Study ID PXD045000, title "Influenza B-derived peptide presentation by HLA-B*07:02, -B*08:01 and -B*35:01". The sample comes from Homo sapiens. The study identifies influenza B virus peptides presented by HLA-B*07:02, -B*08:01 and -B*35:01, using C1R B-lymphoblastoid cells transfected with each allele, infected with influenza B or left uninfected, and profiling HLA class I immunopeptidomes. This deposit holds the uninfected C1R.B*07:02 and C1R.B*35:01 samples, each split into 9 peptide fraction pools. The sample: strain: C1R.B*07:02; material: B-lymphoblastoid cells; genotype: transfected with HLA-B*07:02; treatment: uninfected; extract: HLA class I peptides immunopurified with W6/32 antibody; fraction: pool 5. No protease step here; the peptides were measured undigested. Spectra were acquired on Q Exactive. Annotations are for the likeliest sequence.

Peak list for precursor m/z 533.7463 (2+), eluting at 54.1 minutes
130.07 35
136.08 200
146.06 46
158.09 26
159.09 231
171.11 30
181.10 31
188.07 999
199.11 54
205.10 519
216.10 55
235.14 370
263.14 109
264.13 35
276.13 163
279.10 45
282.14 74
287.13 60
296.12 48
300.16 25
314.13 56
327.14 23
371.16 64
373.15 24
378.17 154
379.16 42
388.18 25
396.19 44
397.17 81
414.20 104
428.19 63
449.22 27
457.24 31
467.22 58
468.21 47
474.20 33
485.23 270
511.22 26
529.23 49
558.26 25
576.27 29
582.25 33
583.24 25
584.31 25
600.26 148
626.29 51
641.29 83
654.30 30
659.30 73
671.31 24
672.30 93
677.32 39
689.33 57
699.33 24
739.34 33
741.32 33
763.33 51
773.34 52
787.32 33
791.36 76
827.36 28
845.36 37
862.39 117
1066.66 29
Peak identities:
* 205.10 = y(1)
* 276.13 = y(2)
* 689.33 = y(6)
* 263.14 = b(2)
* 378.17 = b(3)
* 576.27 = b(5)
* 677.32 = b(6)
* 791.36 = b(7)
* 862.39 = b(8)
* 373.15 = y(3)-NH3
* 474.20 = y(4)-NH3
* 671.31 = y(6)-H2O
* 672.30 = y(6)-NH3
* 787.32 = y(7)-NH3
* 558.26 = b(5)-H2O
* 659.30 = b(6)-H2O
* 773.34 = b(7)-H2O
* 845.36 = b(8)-NH3
* 235.14 = a(2)
* 171.11 = PT-CO internal
* 181.10 = PT-H2O internal
* 199.11 = PT internal
* 216.10 = TN internal
* 279.10 = YD internal
* 282.14 = PTT-H2O internal
* 287.13 = TNA internal
* 296.12 = DPT-H2O internal
* 300.16 = PTT internal
* 314.13 = DPT internal
* 388.18 = TTNA internal
* 414.20 = PTTN internal
* 485.23 = PTTNA internal
* 136.08 = Imm-Y
* 159.09 = Imm-W
Proposed sequence: VYDPTTNAW
Conf.: near certain
Monoisotopic mass: 1065.4767 Da | Precursor error: +1.2 ppm | Intensity explained: 59% | Bonds covered: 6 of 8 | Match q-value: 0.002 | Protein: Kelch-like protein 2 (KLHL2, O95198) | Protein positions: 515-523 | Taxon: Homo sapiens | Order not fixed by the main ion series: V1-Y2, P4-T5